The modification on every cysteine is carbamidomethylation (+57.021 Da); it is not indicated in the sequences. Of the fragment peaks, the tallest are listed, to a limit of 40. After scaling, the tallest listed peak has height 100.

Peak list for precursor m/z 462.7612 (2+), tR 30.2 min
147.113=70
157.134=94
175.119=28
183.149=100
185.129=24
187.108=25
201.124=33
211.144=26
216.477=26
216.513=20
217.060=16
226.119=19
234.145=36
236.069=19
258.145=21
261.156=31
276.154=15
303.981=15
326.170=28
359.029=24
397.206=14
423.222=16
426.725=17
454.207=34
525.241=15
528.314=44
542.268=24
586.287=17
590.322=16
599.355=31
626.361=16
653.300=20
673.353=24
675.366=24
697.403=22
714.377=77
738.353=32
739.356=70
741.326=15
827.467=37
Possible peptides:
1. PLDAPAVNK [0.99]
Modifications: none
Elemental formula: C41H69N11O13
Calculated mass: 923.5076 Da
Bonds covered: 6 of 8
Protein: WIZ zinc finger (WIZ, F1MLJ0)
Position in protein: 1069-1077
Organism: Bos taurus
Stretches of unproven order: P5-V7
Labelled peaks: {"a2": 183.15, "y7": 714.38, "y1": 147.11, "y5": 528.31, "y8": 827.47, "y2": 261.16, "y6": 599.36, "b3": 326.17, "b2": 211.14, "b4": 397.21}

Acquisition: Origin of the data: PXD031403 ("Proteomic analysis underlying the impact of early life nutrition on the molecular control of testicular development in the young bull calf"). The biological material was derived from Bos taurus. Sample conditions: material: testes parenchyma. Proteolysis was carried out with trypsin. Fragmentation by HCD; spectra measured on Q Exactive.